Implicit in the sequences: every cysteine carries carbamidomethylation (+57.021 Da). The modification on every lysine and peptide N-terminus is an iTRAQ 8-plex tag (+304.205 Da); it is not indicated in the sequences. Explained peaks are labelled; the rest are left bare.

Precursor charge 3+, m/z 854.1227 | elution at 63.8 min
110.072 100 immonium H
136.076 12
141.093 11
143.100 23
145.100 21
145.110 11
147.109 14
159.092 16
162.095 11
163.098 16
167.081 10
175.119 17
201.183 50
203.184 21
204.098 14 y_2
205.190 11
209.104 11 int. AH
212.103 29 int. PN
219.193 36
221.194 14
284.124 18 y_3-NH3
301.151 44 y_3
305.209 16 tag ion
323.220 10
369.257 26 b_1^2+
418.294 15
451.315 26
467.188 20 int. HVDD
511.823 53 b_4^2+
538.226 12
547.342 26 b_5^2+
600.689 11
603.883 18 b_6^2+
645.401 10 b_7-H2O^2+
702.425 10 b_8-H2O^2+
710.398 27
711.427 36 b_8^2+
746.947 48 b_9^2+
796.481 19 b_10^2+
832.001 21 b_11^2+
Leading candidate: KVADALTNAVAHVDDMPNA
Match confidence: 99%
PTMs: only the fixed ones
Molecular formula: C96[13C]14H182N30[15N]2O35S
Calculated mass: 2559.3576 Da
Precursor error: -4.4 ppm
Bond coverage: 10 of 18
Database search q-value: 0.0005
Measured neutral mass: 2559.346 Da
Termini: one end was not made by the enzyme

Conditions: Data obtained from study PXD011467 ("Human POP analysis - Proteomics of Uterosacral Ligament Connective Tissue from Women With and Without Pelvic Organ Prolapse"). Source species: Homo sapiens. Sample conditions: material: uterosacral ligament connective tissue. Enzyme used for proteolysis: trypsin. Spectrometer: Q Exactive.